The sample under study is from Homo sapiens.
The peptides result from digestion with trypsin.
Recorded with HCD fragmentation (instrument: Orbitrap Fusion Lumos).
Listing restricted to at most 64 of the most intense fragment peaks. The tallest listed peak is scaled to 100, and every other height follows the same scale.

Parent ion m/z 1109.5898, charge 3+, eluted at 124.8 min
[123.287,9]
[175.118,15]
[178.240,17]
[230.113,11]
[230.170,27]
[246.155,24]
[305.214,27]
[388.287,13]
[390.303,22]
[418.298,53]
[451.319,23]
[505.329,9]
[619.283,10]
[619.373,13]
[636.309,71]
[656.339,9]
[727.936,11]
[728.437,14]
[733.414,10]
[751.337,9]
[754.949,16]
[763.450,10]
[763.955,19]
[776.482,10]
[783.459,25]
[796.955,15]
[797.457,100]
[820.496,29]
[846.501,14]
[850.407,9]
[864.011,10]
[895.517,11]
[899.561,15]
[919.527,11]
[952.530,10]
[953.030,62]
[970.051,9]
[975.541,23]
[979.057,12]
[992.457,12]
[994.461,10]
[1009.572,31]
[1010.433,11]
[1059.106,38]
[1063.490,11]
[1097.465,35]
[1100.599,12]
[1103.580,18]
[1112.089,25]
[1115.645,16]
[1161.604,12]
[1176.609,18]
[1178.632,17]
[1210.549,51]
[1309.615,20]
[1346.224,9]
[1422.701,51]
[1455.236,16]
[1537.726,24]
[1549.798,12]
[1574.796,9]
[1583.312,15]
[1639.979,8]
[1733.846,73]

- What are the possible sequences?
  (tmtpro)-ISNGGLEEGK(tmtpro)PVDLVLSC(cam)VDNFEAR (near certain, 99%)

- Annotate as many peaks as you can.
  y1+ = 175.118 | y2+ = 246.155 | tag ion = 305.214 | a1+ = 390.303 | b1+ = 418.298 | b2+ = 505.329 | y5-NH3+ = 619.283 | b3+ = 619.373 | y5+ = 636.309 | b5+ = 733.414 | y6+ = 751.337 | b10++ = 797.457 | b6+ = 846.501 | y7+ = 850.407 | b12++ = 895.517 | b13++ = 953.030 | b7+ = 975.541 | b14++ = 1009.572 | y8+ = 1010.433 | b15++ = 1059.106 | y9+ = 1097.465 | precursor-H2O+++ = 1103.580 | y17++ = 1112.089 | b16++ = 1115.645 | b9+ = 1161.604 | y18++ = 1176.609 | y10+ = 1210.549 | y11+ = 1309.615 | b20++ = 1346.224 | y12+ = 1422.701 | y24++ = 1455.236 | y13+ = 1537.726 | y15+ = 1733.846

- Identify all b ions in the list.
  b1, b2, b3, b5, b6, b7, b9, b10, b12, b13, b14, b15, b16 and b20.

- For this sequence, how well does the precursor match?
  From the calculated m/z, 1109.5897, an error of +0.1 ppm follows.